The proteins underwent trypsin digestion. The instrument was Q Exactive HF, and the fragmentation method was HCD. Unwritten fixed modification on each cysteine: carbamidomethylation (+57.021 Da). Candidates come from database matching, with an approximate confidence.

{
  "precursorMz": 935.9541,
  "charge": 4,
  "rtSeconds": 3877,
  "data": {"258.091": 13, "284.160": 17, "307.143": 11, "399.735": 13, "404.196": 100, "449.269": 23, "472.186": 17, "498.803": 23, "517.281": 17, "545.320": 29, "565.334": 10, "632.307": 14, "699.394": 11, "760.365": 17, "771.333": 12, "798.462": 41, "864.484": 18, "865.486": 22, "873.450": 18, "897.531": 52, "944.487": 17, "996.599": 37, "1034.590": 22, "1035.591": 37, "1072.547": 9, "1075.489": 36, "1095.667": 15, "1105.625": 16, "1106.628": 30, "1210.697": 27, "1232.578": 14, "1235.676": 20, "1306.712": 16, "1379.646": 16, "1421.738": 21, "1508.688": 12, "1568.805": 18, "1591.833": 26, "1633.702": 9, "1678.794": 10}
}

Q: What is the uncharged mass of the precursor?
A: 3739.787 Da = 4 × (m/z − 1.00728).

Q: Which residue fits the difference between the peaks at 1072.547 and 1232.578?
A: Difference 160.031, in line with cysteine (C) with carbamidomethylation (residue mass 160.031).

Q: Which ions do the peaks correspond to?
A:
- 307.143: y(2)
- 404.196: y(3)
- 517.281: y(4)
- 632.307: y(5)
- 760.365: y(6)
- 873.450: y(7)
- 944.487: y(8)
- 1072.547: y(9)
- 1232.578: y(10)
- 1379.646: y(11)
- 1508.688: y(12)
- 1678.794: y(14)
- 1075.489: y(18) 2+
- 545.320: b(4)
- 699.394: b(6)
- 798.462: b(7)
- 399.735: b(7) 2+
- 897.531: b(8)
- 449.269: b(8) 2+
- 996.599: b(9)
- 498.803: b(9) 2+
- 1095.667: b(10)
- 1210.697: b(11)
- 1591.833: b(14)
- 258.091: internal PC
- 472.186: internal PQMD

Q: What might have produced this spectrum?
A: RFLQPGVVVVDYSMPQMDGLEFCQALQDLPCK
Match probability: 99%
Likely also present: TSIFDAEAGIALDGTFIK, 2+, precursor 934.99. Ions: y(5) 565.334, y(8) 864.484, y(10) 1034.590, y(11) 1105.625